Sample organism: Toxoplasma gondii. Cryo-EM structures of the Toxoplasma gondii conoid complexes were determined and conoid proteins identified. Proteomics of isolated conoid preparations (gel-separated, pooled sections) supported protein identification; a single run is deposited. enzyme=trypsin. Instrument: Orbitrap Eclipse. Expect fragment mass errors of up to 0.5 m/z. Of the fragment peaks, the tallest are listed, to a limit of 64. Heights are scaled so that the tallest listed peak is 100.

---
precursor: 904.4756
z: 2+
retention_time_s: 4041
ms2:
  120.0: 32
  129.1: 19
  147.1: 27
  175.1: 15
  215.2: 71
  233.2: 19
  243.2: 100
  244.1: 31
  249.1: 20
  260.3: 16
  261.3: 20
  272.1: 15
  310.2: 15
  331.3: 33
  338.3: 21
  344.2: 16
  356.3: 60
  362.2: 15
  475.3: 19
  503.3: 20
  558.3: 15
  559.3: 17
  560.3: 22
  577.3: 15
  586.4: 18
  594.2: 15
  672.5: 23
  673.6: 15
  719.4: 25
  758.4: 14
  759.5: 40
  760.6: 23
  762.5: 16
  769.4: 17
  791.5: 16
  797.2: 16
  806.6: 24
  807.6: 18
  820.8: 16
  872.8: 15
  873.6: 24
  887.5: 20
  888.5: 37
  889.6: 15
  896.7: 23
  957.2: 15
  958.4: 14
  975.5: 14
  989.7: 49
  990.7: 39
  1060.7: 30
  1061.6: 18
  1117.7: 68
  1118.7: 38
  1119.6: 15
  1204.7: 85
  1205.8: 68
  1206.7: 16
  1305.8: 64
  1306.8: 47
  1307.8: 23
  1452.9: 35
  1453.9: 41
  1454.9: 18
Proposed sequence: EIIFTSGATESNNLALK
Match confidence: 50%
Competing matches: EIIFTSGATESNNIAIK, probability 50%
These differ only by I and L, which have the same mass.
Ion assignments for the leading candidate: [(120.0, "immonium F"), (147.1, "y1"), (215.2, "a2"), (243.2, "b2"), (260.3, "y2"), (331.3, "y3"), (338.3, "b3-H2O"), (356.3, "b3"), (475.3, "a4"), (503.3, "b4"), (558.3, "y5"), (559.3, "y11^2"), (586.4, "b5-H2O"), (672.5, "y6"), (759.5, "y7"), (760.6, "y7+i"), (791.5, "a8"), (888.5, "y8"), (889.6, "y8+i"), (989.7, "y9"), (990.7, "y9+i"), (1060.7, "y10"), (1061.6, "y10+i"), (1117.7, "y11"), (1118.7, "y11+i"), (1204.7, "y12"), (1205.8, "y12+i"), (1305.8, "y13"), (1306.8, "y13+i"), (1452.9, "y14")]